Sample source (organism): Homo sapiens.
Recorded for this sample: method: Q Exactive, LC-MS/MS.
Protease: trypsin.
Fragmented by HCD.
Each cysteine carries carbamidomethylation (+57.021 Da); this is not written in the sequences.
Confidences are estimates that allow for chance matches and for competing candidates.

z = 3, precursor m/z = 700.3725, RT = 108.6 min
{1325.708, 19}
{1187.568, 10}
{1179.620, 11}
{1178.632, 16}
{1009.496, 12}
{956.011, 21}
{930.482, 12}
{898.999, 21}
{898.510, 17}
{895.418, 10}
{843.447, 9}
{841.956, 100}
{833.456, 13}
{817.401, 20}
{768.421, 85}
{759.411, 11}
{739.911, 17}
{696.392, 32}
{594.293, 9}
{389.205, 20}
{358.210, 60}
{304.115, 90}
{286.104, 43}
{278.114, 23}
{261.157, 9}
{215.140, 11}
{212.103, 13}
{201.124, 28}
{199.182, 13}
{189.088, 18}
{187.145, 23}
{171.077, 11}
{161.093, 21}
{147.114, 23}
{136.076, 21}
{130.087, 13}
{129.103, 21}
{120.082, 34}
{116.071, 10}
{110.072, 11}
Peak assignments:
| m/z | ion |
|---|---|
| 110.072 | H immonium |
| 120.082 | F immonium |
| 129.103 | y1-18 |
| 130.087 | y1-17 |
| 147.114 | y1 |
| 161.093 | a2 |
| 171.077 | b2-18 |
| 189.088 | b2 |
| 201.124 | internal VT |
| 212.103 | internal PN |
| 261.157 | y2 |
| 286.104 | b3-18 |
| 304.115 | b3 |
| 358.210 | y3 |
| 696.392 | y13(2+) |
| 739.911 | y14(2+) |
| 759.411 | y15-18(2+) |
| 768.421 | y15(2+) |
| 841.956 | y16(2+) |
| 956.011 | y18(2+) |
| 1178.632 | y11-17 |
Likeliest peptide: TSDIFGSPVTATSRLAHPNK
Confidence in the match: probable
Next best: nothing close
Calculated monoisotopic mass: 2098.0807 Da; Explained intensity: 71%; Bonds covered: 9 of 19; From protein: Jupiter microtubule associated homolog 2 (JPT2, Q9H910); Species: Homo sapiens